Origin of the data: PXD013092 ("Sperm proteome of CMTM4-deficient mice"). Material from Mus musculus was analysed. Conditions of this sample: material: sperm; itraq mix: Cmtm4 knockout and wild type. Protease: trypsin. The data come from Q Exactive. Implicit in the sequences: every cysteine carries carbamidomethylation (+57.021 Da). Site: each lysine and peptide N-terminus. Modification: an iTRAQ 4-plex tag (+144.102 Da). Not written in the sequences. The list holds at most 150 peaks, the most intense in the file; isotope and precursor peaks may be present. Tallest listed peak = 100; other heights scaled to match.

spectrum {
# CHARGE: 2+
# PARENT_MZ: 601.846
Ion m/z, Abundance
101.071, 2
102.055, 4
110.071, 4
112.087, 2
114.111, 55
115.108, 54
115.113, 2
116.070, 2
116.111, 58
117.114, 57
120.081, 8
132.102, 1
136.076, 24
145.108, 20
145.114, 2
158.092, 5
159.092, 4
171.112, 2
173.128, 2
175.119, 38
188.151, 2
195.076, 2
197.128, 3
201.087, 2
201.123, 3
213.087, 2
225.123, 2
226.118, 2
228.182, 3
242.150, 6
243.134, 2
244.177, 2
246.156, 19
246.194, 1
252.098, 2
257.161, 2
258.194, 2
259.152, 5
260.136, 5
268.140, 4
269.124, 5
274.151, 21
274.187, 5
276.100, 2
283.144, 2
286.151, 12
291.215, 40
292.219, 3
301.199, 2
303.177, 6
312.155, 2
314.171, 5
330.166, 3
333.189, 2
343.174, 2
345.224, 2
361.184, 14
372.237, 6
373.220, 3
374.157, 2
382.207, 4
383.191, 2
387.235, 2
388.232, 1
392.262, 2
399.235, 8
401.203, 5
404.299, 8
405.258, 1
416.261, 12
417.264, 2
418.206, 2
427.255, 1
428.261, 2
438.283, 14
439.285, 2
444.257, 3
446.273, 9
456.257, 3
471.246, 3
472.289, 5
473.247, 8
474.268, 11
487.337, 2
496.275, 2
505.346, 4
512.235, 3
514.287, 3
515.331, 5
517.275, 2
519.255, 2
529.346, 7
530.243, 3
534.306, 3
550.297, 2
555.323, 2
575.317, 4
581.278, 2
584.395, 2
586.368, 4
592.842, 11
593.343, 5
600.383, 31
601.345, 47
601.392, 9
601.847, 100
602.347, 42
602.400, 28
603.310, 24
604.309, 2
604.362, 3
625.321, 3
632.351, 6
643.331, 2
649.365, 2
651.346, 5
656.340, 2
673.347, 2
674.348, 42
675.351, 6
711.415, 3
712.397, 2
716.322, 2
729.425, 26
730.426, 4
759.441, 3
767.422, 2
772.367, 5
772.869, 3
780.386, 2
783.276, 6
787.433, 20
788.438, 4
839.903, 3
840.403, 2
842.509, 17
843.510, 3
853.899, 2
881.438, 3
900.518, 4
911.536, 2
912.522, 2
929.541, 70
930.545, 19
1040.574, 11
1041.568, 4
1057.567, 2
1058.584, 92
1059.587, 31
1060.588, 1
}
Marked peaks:
175.119 y1+
303.177 y2+
416.261 y3+
529.346 y4+
729.425 y6+
842.509 y7+
929.541 y8+
274.151 b1+
361.184 b2+
474.268 b3+
674.348 b5+
787.433 b6+
900.518 b7+
158.092 y1-NH3+
286.151 y2-NH3+
399.235 y3-NH3+
711.415 y6-H2O+
712.397 y6-NH3+
911.536 y8-H2O+
912.522 y8-NH3+
343.174 b2-H2O+
456.257 b3-H2O+
656.340 b5-H2O+
246.156 a1+
333.189 a2+
446.273 a3+
759.441 a6+
592.842 parent-H2O++
601.847 parent++
173.128 SL-CO internal
201.087 EA internal
201.123 SL internal
225.123 LE-H2O internal
242.150 LQ internal
243.134 LE internal
312.155 SLE-H2O internal
314.171 LEA internal
330.166 SLE internal
401.203 SLEA internal
427.255 LEAL internal
101.071 Imm-Q
102.055 Imm-E
112.087 Imm-R-NH3
145.108 cleaved tag
114.111 reporter ion
115.108 reporter ion
115.113 reporter ion
116.111 reporter ion
117.114 reporter ion
417.264 y3+ iso1
593.343 parent-H2O++ iso1
602.347 parent++ iso1
675.351 b5+ iso1
730.426 y6+ iso1
788.438 b6+ iso1
843.510 y7+ iso1
930.545 y8+ iso1
Proposed peptide: ESLEALLQR
Confidence in the match: 0.99
Alternatives: -
Mods: only the fixed ones; Chemical formula: C49[13C]3H91N14[15N]O17; Intensity explained: 59%; Cleavages seen: 7 of 8; Source protein: Pre-mRNA-processing factor 6 (Prpf6, Q91YR7); Residues: 591-599; Residues the ladder does not order: E4-A5